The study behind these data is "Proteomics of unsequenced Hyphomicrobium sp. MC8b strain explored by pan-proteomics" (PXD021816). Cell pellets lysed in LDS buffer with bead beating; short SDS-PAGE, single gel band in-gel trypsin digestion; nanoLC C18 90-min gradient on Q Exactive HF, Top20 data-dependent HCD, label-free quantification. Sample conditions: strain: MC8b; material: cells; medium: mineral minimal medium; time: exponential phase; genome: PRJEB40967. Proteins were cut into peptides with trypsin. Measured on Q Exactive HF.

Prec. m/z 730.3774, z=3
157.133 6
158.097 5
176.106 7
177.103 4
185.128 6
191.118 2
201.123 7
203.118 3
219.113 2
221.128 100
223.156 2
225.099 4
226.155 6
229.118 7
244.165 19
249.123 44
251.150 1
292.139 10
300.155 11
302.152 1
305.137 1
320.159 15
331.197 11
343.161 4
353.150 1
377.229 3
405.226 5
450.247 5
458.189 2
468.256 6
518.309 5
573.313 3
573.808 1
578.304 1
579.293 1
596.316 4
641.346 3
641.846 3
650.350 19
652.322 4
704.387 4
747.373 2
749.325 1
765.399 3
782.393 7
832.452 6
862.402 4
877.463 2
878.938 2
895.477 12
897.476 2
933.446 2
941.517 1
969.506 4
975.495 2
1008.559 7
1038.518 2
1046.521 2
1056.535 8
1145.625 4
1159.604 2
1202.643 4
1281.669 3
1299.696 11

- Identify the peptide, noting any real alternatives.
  {"TFALDLNDPGHILWQHSPK": "near certain"}

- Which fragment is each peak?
  221.13 a2, 249.12 b2, 244.17 y2, 650.35 y11++, 320.16 b3, 895.48 y7, 300.16 int. ALD, 1299.70 y11, 331.20 y3, 292.14 int. PGH, 229.12 int. LD, 782.39 y6, 201.12 int. LD-CO, 1008.56 y8, 157.13 int. AL-CO, 226.16 y2-H2O, 185.13 int. AL, 468.26 y4, 518.31 int. PGHIL, 405.23 int. PGHI, 450.25 y4-H2O, 596.32 y5, 225.10 int. HS, 343.16 int. DLN, 704.39 int. PGHILW, 1145.63 y9, 1202.64 y10, 641.85 y11-H2O++ isotope, 573.31 y9++, 641.35 y11-H2O++, 877.46 y7-H2O, 878.94 y15++, 223.16 int. HI-CO, 219.11 int. FA, 191.12 int. FA-CO, 458.19 int. DLND, 302.15 b3-H2O, 579.29 y5-NH3, 251.15 int. HI, 578.30 y5-H2O

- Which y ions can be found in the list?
  y2, y3, y4, y5, y6, y7, y8, y9, y10, y11 and y15.